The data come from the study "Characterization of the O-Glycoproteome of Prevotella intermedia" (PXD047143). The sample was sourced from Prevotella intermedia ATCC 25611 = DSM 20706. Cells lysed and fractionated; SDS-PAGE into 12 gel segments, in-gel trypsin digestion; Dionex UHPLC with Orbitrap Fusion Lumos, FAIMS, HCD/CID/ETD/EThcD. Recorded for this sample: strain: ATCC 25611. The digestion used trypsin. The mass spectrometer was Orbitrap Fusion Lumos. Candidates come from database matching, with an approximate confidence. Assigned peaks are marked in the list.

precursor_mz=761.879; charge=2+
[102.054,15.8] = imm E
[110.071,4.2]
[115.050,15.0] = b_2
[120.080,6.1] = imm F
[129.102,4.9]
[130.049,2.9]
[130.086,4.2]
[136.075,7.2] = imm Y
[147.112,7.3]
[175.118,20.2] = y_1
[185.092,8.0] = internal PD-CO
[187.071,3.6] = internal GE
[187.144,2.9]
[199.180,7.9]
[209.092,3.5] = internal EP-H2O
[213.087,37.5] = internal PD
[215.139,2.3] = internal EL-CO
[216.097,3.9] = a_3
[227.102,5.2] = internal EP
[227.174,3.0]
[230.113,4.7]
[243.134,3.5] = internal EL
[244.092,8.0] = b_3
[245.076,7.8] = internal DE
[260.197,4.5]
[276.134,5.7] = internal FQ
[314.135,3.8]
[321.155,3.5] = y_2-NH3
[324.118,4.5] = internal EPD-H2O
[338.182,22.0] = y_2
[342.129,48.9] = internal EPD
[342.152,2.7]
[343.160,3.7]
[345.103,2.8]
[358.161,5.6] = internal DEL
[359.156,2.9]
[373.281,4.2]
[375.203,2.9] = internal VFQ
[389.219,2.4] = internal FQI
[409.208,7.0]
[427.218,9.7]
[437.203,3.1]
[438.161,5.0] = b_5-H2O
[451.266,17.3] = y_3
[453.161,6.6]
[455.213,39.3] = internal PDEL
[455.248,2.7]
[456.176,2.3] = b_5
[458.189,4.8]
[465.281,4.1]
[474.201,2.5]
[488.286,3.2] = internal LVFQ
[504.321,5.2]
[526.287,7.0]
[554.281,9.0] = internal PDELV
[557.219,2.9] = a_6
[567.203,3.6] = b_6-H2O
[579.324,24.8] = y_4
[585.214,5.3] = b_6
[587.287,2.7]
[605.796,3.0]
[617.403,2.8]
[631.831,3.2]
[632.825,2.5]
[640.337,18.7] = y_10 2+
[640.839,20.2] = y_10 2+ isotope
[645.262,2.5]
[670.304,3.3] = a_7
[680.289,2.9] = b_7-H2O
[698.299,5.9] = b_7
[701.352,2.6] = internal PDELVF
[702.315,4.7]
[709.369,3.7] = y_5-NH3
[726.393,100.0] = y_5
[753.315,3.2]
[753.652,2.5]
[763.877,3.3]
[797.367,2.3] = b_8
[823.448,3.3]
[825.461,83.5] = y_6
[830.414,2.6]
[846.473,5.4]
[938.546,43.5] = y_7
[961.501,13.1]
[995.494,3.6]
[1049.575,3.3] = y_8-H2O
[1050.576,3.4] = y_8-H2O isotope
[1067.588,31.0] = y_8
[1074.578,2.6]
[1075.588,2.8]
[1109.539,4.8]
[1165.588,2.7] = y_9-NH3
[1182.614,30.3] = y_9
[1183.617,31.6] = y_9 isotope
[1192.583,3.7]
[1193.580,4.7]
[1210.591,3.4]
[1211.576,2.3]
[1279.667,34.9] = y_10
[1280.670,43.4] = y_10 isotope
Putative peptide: GGEPDELVFQIYR
Posterior probability: 0.99
Competing matches: n/a
Mods: none
Elemental formula: C69H103N17O22
Intensity explained: 80%
Neutral mass: 1521.743 Da
Residues whose order the peaks leave open: none